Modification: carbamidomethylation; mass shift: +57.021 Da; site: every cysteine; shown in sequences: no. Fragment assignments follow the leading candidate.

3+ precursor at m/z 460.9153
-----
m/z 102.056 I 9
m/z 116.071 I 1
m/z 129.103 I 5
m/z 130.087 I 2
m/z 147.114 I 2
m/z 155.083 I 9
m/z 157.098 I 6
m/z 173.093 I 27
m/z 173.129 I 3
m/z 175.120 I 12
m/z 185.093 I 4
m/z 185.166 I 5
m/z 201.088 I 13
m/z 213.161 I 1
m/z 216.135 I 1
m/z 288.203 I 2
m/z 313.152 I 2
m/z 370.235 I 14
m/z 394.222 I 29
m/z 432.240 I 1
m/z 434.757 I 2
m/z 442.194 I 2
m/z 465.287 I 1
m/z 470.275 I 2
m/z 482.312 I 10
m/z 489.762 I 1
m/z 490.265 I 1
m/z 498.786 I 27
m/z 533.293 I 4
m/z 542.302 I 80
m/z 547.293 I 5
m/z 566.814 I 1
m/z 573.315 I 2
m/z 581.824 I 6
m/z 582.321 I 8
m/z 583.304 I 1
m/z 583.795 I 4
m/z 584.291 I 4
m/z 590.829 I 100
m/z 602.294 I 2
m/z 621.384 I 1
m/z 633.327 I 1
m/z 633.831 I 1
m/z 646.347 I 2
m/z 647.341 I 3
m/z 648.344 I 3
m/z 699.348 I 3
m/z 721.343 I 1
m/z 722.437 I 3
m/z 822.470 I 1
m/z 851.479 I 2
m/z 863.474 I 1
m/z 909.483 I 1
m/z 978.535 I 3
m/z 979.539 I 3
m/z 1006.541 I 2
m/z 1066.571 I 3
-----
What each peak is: 175.120 y1 | 288.203 y2 | 482.312 y4 | 370.235 y6^2 | 434.757 y7^2 | 470.275 y8^2 | 498.786 y9^2 | 542.302 y10^2 | 590.829 y11^2 | 394.222 y11^3 | 201.088 b2 | 442.194 b5 | 465.287 y4-NH3 | 621.384 y5-NH3 | 722.437 y6-NH3 | 851.479 y7-NH3 | 979.539 y9-NH3 | 1066.571 y10-NH3 | 533.293 y10-H2O^2 | 581.824 y11-H2O^2 | 582.321 y11-NH3^2 | 646.347 y12-H2O^2 | 173.093 a2 | 157.098 internal-PS-CO | 185.093 internal-PS | 313.152 internal-PSGA | 102.056 imm. E
Leading candidate: AEPSGAETRPPIR (very high)
Mods: none | Formula: C58H97N19O20 | Share of listed intensity explained: 83% | Bonds covered: 9 of 12 | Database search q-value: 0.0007 | Precursor neutral mass: 1379.724 Da | Order not fixed by the main ion series: A1-E2, T8-R9

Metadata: Experimental condition: run type: standard; material: synthetic tryptic peptide pool. The mass spectrometer used was Orbitrap Fusion ETD, with HCD as the fragmentation method. Source: synthetic peptides.